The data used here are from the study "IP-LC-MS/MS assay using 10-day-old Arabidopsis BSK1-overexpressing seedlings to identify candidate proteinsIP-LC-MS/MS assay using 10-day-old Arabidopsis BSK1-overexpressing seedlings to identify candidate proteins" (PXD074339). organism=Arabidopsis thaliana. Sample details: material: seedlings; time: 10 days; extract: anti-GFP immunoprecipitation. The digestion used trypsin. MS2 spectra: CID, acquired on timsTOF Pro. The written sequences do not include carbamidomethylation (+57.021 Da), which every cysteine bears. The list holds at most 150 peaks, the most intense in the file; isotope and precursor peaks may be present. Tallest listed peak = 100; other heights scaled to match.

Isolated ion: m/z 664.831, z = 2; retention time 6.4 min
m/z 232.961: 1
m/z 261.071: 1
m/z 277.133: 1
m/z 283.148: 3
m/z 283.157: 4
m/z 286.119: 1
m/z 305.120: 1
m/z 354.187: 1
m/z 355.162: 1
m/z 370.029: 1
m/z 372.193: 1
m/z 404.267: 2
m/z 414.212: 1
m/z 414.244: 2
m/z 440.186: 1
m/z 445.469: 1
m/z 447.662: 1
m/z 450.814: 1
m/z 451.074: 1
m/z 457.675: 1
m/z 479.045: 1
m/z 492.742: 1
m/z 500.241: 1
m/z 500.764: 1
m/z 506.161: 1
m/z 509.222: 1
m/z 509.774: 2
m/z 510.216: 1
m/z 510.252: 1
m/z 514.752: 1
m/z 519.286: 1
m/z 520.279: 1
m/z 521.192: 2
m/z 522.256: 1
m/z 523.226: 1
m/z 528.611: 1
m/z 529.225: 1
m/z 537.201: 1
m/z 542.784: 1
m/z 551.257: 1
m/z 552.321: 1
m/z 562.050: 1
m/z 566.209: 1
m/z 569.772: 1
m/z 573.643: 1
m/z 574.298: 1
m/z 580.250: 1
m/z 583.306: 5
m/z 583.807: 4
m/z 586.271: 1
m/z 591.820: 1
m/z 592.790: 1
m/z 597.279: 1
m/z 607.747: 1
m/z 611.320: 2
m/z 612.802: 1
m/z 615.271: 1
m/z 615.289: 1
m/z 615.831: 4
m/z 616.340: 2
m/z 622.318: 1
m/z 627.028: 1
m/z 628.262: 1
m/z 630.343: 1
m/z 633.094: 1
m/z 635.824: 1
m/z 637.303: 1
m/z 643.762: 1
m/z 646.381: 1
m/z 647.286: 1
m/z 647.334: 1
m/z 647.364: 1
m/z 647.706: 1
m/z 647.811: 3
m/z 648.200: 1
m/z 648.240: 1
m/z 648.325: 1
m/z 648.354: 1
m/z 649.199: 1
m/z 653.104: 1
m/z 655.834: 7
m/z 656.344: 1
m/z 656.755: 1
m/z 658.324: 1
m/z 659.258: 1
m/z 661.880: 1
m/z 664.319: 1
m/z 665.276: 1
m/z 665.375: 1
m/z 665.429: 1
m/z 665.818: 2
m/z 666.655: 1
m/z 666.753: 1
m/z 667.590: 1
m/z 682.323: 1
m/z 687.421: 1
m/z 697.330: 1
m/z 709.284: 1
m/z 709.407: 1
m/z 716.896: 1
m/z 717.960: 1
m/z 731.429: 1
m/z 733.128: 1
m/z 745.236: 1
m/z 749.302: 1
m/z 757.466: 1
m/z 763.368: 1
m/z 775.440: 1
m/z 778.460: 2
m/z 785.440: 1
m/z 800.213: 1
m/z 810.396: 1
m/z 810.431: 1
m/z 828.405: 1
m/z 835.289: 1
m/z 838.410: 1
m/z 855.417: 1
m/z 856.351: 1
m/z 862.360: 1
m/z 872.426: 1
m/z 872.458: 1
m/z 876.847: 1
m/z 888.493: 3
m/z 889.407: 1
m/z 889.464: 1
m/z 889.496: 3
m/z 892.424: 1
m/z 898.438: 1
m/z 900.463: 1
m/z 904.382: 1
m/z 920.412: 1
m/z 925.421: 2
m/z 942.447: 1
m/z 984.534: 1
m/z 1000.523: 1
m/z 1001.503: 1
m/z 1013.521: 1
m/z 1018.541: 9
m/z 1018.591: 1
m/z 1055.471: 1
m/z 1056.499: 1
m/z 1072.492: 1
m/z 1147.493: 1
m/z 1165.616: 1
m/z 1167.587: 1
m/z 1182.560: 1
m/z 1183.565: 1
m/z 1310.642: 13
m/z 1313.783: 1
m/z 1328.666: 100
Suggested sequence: YFENKQDEKK, 90%
Modified residues: none | Backbone bonds with an ion: 7 of 9 | Residues the ladder does not order: F2-E3, E8-K9
Annotated peaks: a2 at 283.148, b3 at 440.186, y8-H2O++ at 500.764, y4 at 519.286, b4-NH3 at 537.201, y9-H2O++ at 574.298, y9++ at 583.306, y9++ 13C at 583.807, y5 at 647.334, precursor-H2O++ at 655.834, b5 at 682.323, y6 at 775.440, y7-NH3 at 872.458, y7 at 889.464, b7 at 925.421, y8-H2O at 1000.523, y8-NH3 at 1001.503, b9 at 1182.560